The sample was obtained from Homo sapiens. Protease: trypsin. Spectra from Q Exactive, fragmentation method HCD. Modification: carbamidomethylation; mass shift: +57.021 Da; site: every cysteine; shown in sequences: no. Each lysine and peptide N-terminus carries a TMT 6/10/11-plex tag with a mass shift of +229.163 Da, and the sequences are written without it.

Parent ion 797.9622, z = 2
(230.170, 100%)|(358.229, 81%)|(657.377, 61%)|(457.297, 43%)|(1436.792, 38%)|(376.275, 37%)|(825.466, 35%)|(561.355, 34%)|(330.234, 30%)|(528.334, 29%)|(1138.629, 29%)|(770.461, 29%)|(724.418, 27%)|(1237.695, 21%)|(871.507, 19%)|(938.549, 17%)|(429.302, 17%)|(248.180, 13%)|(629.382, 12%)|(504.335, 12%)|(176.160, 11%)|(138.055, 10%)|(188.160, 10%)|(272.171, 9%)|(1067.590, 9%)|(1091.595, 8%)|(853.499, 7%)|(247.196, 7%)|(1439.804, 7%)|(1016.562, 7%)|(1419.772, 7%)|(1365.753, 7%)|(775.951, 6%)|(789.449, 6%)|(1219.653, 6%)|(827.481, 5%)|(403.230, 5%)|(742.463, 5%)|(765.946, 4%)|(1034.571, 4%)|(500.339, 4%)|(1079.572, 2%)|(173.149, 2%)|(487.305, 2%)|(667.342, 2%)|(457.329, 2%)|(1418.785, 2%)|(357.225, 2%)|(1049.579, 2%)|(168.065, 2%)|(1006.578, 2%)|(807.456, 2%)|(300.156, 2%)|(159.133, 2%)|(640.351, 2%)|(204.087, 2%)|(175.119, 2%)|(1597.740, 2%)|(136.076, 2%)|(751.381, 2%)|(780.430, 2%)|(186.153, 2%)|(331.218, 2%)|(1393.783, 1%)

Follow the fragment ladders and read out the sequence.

The 2+ precursor ion, m/z 797.9622, has neutral mass 1593.910 Da.

Take water plus a proton (19.018) as the start and read the y series from the C-terminus:
y1 376.275: +357.257 = K(+229.16)
y2 504.335: +128.060 = Q
y3 561.355: +57.020 = G
y4 724.418: +163.063 = Y
y5 825.466: +101.048 = T
y6 938.549: +113.083 = L/I
y7 1067.590: +129.041 = E
y8 1138.629: +71.039 = A
y9 1237.695: +99.066 = V
Step from the final y ion to the whole peptide (MH+): 357.22 = Q with the terminal +229.16

b series (read from the N-terminus; start 1.007, a proton):
b1 358.229: +357.222 = Q with the terminal +229.16
b2 457.297: +99.068 = V
b3 528.334: +71.037 = A
b4 657.377: +129.043 = E
b5 770.461: +113.084 = L/I
b6 871.507: +101.046 = T
b7 1034.571: +163.064 = Y
b8 1091.595: +57.024 = G
b9 1219.653: +128.058 = Q
(MH+ - H2O) less the final b ion: 357.25 = K(+229.16)

Spectrum assigned to QVAEITYGQK (calc. 1593.913 Da). Caveat: nothing in these steps tells L from I.

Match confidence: 99%
Marked peaks: 376.275 = y1 +K, 504.335 = y2 +Q, 561.355 = y3 +G, 724.418 = y4 +Y, 825.466 = y5 +T, 938.549 = y6 +I, 1067.590 = y7 +E, 1138.629 = y8 +A, 1237.695 = y9 +V, 358.229 = b1 +Q, 457.297 = b2 +V, 528.334 = b3 +A, 657.377 = b4 +E, 770.461 = b5 +I, 871.507 = b6 +T, 1034.571 = b7 +Y, 1091.595 = b8 +G, 1219.653 = b9 +Q, 487.305 = y2-NH3, 807.456 = y5-H2O, 1049.579 = y7-H2O, 640.351 = b4-NH3, 853.499 = b6-H2O, 1016.562 = b7-H2O, 330.234 = a1, 429.302 = a2, 500.339 = a3, 629.382 = a4, 742.463 = a5, 1006.578 = a7, 789.449 = precursor-NH3++, 300.156 = int(VAE), 136.076 = immonium Y, 230.170 = tag ion